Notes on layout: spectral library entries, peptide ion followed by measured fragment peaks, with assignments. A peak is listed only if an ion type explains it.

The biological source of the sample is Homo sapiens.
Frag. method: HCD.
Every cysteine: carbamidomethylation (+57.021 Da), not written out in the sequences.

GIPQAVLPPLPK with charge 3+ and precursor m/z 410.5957
129.103/7 <y1-H2O>, 130.087/1 <y1-NH3>, 143.119/91 <a2>, 147.114/7 <y1>, 171.114/18 <b2>,
183.150/3 <int IP-CO>, 195.114/3 <int PP>, 198.125/9 <int PQ-CO>, 200.104/1 <int QA>, 211.145/6 <int IP>,
226.120/43 <int PQ>, 226.154/10 <y2-H2O>, 244.167/64 <y2>, 276.183/29 <y5++>, 297.158/41 <int PQA>,
299.172/3 <int QAV>, 308.199/22 <int LPP>, 357.252/5 <y3>, 368.232/14 <a4>, 396.227/51 <b4>,
405.253/3 <int PPLP>, 421.284/4 <int LPPL>, 439.271/4 <a5>, 454.305/32 <y4>, 467.264/11 <b5>,
509.312/28 <int PQAVL>, 521.823/3 <y10-NH3++>, 522.323/3 <y10-NH3++ M+1>, 530.334/13 <y10++>, 538.337/5 <a6>,
551.359/100 <y5>, 566.336/12 <b6>, 664.444/15 <y6>, 679.418/2 <b7>, 763.512/7 <y7>,
834.550/26 <y8>, 945.591/2 <y9-NH3>, 962.602/5 <y9>
Confidence: 0.99

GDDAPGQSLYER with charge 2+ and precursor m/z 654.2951
145.060/3 <a2>, 155.081/3 <int PG>, 159.076/2 <int DA-CO>, 173.055/12 <b2>, 175.118/6 <y1>,
187.070/2 <int DA>, 216.097/2 <int QS>, 270.070/3 <b3-H2O>, 283.139/5 <int PGQ>, 288.082/49 <b3>,
304.161/2 <y2>, 331.124/10 <a4>, 341.110/4 <b4-H2O>, 359.119/8 <b4>, 466.235/4 <y8-H2O++>,
466.728/5 <y8-NH3++>, 467.226/9 <y3>, 475.239/54 <y8++>, 510.759/4 <y9++>, 580.311/4 <y4>,
667.339/17 <y5>, 778.371/2 <y6-NH3>, 795.396/7 <y6>, 835.400/2 <y7-NH3>, 852.419/24 <y7>,
931.467/2 <y8-H2O>, 949.471/100 <y8>, 1020.507/2 <y9>, 1135.540/2 <y10>
Confidence: 0.99

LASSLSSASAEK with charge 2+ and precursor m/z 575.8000
129.103/3 <y1-H2O>, 131.081/2 <int AS-CO>, 147.076/3 <int SS-CO>, 147.112/3 <y1>, 157.060/3 <int SS-H2O>,
157.133/59 <a2>, 159.076/3 <int AS>, 173.129/2 <int SL-CO>, 175.071/4 <int SS>, 185.128/45 <b2>,
201.123/3 <int SL>, 254.148/5 <b3-H2O>, 258.145/5 <y2-H2O>, 272.160/5 <b3>, 276.154/3 <y2>,
341.182/12 <b4-H2O>, 347.192/13 <y3>, 359.192/3 <b4>, 434.219/20 <y4>, 474.733/14 <y10-H2O++>,
505.262/14 <y5>, 510.257/4 <y11-H2O++>, 592.292/21 <y6>, 661.312/4 <y7-H2O>, 679.323/100 <y7>,
792.409/25 <y8>, 879.439/14 <y9>, 966.473/66 <y10>, 1037.511/7 <y11>
Confidence: 0.99